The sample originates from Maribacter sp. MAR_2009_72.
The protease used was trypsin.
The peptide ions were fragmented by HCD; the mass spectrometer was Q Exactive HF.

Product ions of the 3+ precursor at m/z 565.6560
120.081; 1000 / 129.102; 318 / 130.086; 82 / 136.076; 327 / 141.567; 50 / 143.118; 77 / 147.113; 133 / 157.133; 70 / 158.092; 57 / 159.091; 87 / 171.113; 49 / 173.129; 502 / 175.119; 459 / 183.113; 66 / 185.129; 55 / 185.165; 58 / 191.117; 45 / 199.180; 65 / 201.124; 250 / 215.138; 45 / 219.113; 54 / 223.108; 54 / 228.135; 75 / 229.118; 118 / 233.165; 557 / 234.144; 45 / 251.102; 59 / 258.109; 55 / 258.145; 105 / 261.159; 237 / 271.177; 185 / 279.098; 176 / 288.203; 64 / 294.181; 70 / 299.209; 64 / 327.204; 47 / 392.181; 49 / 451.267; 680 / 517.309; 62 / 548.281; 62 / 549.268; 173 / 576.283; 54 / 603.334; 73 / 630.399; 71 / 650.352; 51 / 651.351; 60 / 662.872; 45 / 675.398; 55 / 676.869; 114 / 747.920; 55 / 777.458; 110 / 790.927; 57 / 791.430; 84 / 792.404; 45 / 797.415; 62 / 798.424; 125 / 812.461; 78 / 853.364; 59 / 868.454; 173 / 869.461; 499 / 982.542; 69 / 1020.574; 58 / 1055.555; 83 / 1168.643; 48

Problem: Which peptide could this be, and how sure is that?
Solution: SLGLGVLGWHSLLQSK (very strong)

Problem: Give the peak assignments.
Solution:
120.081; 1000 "?" / 129.102; 318 "y1-H2O" / 130.086; 82 "y1-NH3" / 136.076; 327 "?" / 141.567; 50 "?" / 143.118; 77 "?" / 147.113; 133 "y1" / 157.133; 70 "?" / 158.092; 57 "?" / 159.091; 87 "imm W" / 171.113; 49 "?" / 173.129; 502 "a2" / 175.119; 459 "?" / 183.113; 66 "b2-H2O" / 185.129; 55 "?" / 185.165; 58 "?" / 191.117; 45 "?" / 199.180; 65 "?" / 201.124; 250 "b2" / 215.138; 45 "?" / 219.113; 54 "?" / 223.108; 54 "?" / 228.135; 75 "?" / 229.118; 118 "?" / 233.165; 557 "?" / 234.144; 45 "y2" / 251.102; 59 "?" / 258.109; 55 "?" / 258.145; 105 "b3" / 261.159; 237 "?" / 271.177; 185 "?" / 279.098; 176 "?" / 288.203; 64 "?" / 294.181; 70 "?" / 299.209; 64 "?" / 327.204; 47 "?" / 392.181; 49 "?" / 451.267; 680 "?" / 517.309; 62 "?" / 548.281; 62 "?" / 549.268; 173 "?" / 576.283; 54 "?" / 603.334; 73 "?" / 630.399; 71 "?" / 650.352; 51 "?" / 651.351; 60 "?" / 662.872; 45 "y12²⁺" / 675.398; 55 "y6" / 676.869; 114 "?" / 747.920; 55 "y14²⁺" / 777.458; 110 "?" / 790.927; 57 "?" / 791.430; 84 "?" / 792.404; 45 "?" / 797.415; 62 "?" / 798.424; 125 "?" / 812.461; 78 "y7" / 853.364; 59 "?" / 868.454; 173 "?" / 869.461; 499 "?" / 982.542; 69 "?" / 1020.574; 58 "b10" / 1055.555; 83 "y9" / 1168.643; 48 "y10"

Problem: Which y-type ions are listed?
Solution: y1, y2, y6, y7, y9, y10, y12 and y14.

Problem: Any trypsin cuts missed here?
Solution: Missed cleavages: none.